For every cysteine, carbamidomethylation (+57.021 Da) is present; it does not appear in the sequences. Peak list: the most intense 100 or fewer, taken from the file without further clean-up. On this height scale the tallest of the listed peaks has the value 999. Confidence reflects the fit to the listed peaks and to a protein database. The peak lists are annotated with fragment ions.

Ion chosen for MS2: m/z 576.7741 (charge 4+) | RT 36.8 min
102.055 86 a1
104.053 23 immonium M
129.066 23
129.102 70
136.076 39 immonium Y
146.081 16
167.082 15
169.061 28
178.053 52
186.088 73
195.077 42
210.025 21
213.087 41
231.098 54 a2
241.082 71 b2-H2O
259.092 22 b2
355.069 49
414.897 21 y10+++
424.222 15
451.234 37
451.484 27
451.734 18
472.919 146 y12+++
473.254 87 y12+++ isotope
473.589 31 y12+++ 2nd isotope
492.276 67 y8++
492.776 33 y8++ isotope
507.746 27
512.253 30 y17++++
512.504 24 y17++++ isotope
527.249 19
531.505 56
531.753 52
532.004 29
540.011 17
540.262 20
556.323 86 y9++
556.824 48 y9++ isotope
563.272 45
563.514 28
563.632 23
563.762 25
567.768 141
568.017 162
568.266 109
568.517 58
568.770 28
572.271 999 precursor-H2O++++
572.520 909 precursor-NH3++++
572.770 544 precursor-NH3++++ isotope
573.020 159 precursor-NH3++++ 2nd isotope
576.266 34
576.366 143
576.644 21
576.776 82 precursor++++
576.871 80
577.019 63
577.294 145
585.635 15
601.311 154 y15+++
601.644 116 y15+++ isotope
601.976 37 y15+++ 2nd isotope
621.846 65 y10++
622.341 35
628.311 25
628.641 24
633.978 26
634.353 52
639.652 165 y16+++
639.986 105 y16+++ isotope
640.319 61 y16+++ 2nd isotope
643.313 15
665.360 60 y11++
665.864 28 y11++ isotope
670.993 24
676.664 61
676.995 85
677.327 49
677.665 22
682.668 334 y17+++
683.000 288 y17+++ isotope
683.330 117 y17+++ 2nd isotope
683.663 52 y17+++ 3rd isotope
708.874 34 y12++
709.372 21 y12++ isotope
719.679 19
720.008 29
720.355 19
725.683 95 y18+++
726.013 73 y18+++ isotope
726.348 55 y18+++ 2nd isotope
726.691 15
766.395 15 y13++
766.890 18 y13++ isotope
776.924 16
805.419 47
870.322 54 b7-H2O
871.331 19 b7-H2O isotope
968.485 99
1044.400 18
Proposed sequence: EEEDNRDSSMKLSFRARAY, very high, 99%
Chemical formula: C95H150N30O35S
Calculated mass: 2303.0601 Da
Precursor error: +3.1 ppm
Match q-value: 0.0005
Protein: Chromogranin-A (CHGA, P10645)
Position in protein: 363-381
Precursor neutral mass: 2303.067 Da
Residues the ladder does not order: N5-R6, L12-Y19

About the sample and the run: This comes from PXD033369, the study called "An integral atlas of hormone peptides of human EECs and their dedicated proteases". Biological source: Homo sapiens. Conditions of this sample: genotype: wild type. The peptides were analyzed without enzymatic digestion. The data come from Orbitrap Exploris 480.